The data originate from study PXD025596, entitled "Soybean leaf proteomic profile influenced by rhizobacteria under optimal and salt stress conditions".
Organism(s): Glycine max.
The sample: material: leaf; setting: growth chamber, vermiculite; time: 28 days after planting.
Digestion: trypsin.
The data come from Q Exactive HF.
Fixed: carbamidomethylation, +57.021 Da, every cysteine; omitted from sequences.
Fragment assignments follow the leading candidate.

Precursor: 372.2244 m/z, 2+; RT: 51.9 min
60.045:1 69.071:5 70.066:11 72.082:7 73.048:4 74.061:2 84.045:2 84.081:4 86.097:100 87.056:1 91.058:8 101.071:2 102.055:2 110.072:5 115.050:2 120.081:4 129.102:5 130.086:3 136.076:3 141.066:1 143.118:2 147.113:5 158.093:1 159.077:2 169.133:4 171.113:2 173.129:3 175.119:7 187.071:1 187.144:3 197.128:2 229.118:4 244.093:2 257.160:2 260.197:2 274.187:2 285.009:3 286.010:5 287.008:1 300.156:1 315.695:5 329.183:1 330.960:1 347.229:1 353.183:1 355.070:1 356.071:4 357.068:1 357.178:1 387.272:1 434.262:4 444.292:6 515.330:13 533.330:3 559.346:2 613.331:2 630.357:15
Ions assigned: immonium V = 72.082, immonium L/I = 86.097, int(AV-CO) = 143.118, y1-NH3 = 158.093, int(DA-CO) = 159.077, int(AV) = 171.113, y1 = 175.119, int(DA) = 187.071, b2 = 229.118, b3 = 300.156, y4 = 444.292, y5 = 515.330, y6-NH3 = 613.331, y6 = 630.357
Likeliest peptide: LDAVVAR - long shot or LGEGVLR - long shot